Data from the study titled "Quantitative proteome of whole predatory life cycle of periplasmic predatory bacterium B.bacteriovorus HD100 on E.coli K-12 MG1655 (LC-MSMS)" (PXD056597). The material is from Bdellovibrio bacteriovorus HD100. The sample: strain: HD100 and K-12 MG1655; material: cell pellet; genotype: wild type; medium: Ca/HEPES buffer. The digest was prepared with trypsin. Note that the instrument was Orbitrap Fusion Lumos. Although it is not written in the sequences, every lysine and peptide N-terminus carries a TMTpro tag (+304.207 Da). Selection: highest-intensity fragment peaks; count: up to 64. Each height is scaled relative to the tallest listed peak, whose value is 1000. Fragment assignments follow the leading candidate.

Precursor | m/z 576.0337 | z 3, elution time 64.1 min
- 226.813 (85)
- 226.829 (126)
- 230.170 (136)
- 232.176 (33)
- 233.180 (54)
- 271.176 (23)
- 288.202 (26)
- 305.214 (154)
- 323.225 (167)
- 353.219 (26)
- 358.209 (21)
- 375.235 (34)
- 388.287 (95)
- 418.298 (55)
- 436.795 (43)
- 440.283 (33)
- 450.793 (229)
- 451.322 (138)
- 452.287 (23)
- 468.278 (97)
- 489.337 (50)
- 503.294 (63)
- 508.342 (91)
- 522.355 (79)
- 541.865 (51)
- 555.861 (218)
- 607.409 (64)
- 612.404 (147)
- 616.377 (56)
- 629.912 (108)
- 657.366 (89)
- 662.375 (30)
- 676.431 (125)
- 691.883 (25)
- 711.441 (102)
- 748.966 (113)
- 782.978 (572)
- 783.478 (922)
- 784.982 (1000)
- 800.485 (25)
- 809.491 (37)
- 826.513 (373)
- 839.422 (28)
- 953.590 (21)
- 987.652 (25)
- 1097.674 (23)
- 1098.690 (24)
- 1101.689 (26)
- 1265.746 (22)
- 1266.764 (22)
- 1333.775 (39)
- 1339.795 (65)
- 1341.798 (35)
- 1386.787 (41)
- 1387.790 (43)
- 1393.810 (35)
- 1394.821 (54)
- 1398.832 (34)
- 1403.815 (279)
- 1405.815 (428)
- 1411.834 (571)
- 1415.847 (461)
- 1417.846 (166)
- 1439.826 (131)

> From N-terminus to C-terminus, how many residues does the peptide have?
Length: 9 residues.

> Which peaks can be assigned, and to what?
826.51: y7; 450.79: b2²⁺; 555.86: b4²⁺; 305.21: cleaved tag; 612.40: b5²⁺; 676.43: b6²⁺; 629.91: y8²⁺; 468.28: b1; 503.29: y4; 616.38: y5; 809.49: y7-NH3; 375.24: y3; 440.28: a1; 288.20: y2; 271.18: y2-NH3; 358.21: y3-NH3

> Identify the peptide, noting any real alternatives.
YKPLIQSIR
Conf.: 0.99

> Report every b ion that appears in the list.
b1, b2, b4, b5 and b6.